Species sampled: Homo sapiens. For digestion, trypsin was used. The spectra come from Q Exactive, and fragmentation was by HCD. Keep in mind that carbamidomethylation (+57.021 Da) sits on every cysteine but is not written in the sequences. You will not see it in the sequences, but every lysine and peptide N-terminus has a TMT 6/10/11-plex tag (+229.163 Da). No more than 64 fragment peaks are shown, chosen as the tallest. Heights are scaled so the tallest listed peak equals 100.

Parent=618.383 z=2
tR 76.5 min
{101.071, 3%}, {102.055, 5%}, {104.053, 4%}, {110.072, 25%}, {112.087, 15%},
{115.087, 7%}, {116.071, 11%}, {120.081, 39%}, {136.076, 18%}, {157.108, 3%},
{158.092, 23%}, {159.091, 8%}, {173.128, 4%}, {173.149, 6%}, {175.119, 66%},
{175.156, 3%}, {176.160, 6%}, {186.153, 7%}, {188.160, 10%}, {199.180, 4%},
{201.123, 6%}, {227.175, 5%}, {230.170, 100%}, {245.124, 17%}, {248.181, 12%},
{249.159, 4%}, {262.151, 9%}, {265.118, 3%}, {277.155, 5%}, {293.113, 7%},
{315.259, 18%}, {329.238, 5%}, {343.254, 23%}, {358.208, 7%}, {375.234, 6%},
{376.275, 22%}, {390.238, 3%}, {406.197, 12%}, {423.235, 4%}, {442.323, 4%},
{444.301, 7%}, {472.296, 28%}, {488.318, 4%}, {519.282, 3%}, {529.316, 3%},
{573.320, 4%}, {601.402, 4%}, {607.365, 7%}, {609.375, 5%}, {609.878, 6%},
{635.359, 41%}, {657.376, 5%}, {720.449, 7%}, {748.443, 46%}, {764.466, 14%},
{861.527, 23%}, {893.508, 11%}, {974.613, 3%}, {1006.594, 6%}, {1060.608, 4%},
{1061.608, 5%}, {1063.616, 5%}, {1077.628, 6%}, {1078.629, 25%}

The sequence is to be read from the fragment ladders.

The precursor at m/z 618.383, charge 2+, has a neutral mass of 1234.751 Da.

y ladder, starting at 19.018 for water plus a proton, read from the C-terminus:
y1 175.119: +156.101 = R
y2 262.151: +87.032 = S
y3 375.234: +113.083 = L/I
y4 488.318: +113.084 = L/I
y5 601.402: +113.084 = L/I
y6 764.466: +163.064 = Y
y7 893.508: +129.042 = E
Whole peptide (MH+) minus the last y ion: 342.25 = L/I with the terminal +229.16

b ions, from the N-terminus, starting at a proton (1.007):
b1 343.254: +342.247 = L/I with the terminal +229.16
b2 472.296: +129.042 = E
b3 635.359: +163.063 = Y
b4 748.443: +113.084 = L/I
b5 861.527: +113.084 = L/I
b6 974.613: +113.086 = L/I
Subtracting water and the last b ion from MH+: 243.14 = tentatively R + S, order unknown

Record: peptide LEYLLLSR, matched; mass 1234.749 Da, calculated. Note that the steps do not separate L from I.

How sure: 99%
Interpreted peaks: {"y1": 175.119, "y2": 262.151, "y3": 375.234, "y4": 488.318, "y5": 601.402, "y6": 764.466, "y7": 893.508, "b1": 343.254, "b2": 472.296, "b3": 635.359, "b4": 748.443, "b5": 861.527, "b6": 974.613, "y1-H2O": 157.108, "y1-NH3": 158.092, "y2-NH3": 245.124, "y3-NH3": 358.208, "a1": 315.259, "a2": 444.301, "a3": 607.365, "a4": 720.449, "precursor-H2O^2": 609.375, "int LS-CO": 173.128, "int LL-CO": 199.180, "int LS": 201.123, "int LL": 227.175, "int YL-CO": 249.159, "int EY-CO": 265.118, "int YL": 277.155, "int EY": 293.113, "int YLL": 390.238, "int EYL": 406.197, "int EYLL": 519.282, "imm(E)": 102.055, "imm(R-NH3)": 112.087, "imm(Y)": 136.076, "cleaved tag": 230.170, "precursor-H2O^2 iso1": 609.878}